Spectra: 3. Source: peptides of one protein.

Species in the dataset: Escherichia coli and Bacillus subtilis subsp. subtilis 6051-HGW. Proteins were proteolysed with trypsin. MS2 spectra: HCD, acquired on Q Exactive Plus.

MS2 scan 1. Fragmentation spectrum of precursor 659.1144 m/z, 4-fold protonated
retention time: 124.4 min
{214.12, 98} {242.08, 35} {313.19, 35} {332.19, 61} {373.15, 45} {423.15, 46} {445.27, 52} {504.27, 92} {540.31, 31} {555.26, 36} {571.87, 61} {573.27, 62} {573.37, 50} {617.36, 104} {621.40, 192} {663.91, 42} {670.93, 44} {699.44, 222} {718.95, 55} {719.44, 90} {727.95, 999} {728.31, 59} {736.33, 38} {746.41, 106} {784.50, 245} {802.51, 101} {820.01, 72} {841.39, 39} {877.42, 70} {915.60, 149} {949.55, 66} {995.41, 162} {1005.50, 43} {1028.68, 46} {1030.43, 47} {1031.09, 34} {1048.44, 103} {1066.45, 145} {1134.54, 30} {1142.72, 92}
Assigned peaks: y3 +GQK at 332.19 | y4 +I at 445.27 | y5 +K at 573.37 | y7 +TK at 802.51 | y8 +I at 915.60 | y9 +I at 1028.68 | y10 +N at 1142.72 | y10++ at 571.87 | y11++ +V at 621.40 | y12++ +V at 670.93 | y13++ +G at 699.44 | y14++ +G at 727.95 | y15++ +L at 784.50 | y16++ +A at 820.01 | y19++ +GSD at 949.55 | y20++ +Y at 1031.09 | b4 at 373.15 | b6 +SL at 573.27 | b7 +Y at 736.33 | b10 +GSD at 995.41 | b11 +A at 1066.45 | y14-H2O++ at 718.95 | y14-NH3++ at 719.44 | b6-H2O at 555.26 | b11-H2O at 1048.44 | internal VN at 214.12 | internal VVN at 313.19 | internal YGSD at 423.15
Call: GPMSSLYGSDALGGVVNIITKKIGQK, 99%

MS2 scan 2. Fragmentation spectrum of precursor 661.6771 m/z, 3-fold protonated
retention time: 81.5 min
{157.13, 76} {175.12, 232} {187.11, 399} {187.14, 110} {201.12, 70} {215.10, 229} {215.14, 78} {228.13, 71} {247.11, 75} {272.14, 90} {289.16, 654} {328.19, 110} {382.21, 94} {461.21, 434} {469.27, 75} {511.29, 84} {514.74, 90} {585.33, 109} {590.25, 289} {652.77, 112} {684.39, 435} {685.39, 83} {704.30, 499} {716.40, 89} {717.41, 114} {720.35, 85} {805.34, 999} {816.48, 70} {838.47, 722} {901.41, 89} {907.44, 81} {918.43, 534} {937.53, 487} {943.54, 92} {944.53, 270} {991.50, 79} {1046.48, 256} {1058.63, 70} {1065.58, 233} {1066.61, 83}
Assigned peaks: y1 +R at 175.12 | y2 +N at 289.16 | y4 +GD at 461.21 | y5 +E at 590.25 | y6 +N at 704.30 | y7 +T at 805.34 | y8 +L at 918.43 | y9 +Q at 1046.48 | b2 +DV at 215.10 | b3 +L at 328.19 | b5 +KE at 585.33 | b6 +V at 684.39 | b8 +PG at 838.47 | b9 +V at 937.53 | b9++ at 469.27 | b10 +Q at 1065.58 | y2-NH3 at 272.14 | y8-NH3 at 901.41 | y9-H2O++ at 514.74 | a2 at 187.11 | internal LT-CO at 187.14 | internal LT at 215.14 | internal VQ at 228.13 | internal PGVQ at 382.21
Call: DVLKEVPGVQLTNEGDNR, 99%

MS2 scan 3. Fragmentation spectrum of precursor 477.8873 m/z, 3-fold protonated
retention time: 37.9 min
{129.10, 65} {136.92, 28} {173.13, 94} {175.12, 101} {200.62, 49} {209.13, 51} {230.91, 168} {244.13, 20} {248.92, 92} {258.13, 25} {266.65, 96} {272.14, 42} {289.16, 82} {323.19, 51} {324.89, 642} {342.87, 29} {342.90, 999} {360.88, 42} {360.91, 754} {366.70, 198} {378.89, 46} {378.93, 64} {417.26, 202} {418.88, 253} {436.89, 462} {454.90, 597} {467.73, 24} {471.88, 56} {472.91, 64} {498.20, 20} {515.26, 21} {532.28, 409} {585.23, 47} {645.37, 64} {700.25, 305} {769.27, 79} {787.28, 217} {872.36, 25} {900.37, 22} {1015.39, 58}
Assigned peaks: y1 +R at 175.12 | y2 +N at 289.16 | y3 +K at 417.26 | y3++ at 209.13 | y4 +D at 532.28 | y4++ at 266.65 | y5 +L at 645.37 | y5++ at 323.19 | y6++ +S at 366.70 | y8++ +SD at 467.73 | b4 at 498.20 | b5 +S at 585.23 | b6 +D at 700.25 | b7 +S at 787.28 | b8 +L at 900.37 | b9 +D at 1015.39 | y2-NH3 at 272.14 | y3-NH3++ at 200.62 | y4-NH3 at 515.26 | y4-NH3++ at 258.13 | b7-H2O at 769.27 | prec-H2O+++ at 471.88
Call: [Gln->pyro-Glu]-QDRDSDSLDKNR, 99%

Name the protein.
Colicin I receptor (cirA, P17315, Escherichia coli).

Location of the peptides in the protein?
DVLKEVPGVQLTNEGDNR (69-86), GPMSSLYGSDALGGVVNIITKKIGQK (138-163), QDRDSDSLDKNR (260-271).

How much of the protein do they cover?
8% (56 of 663 residues).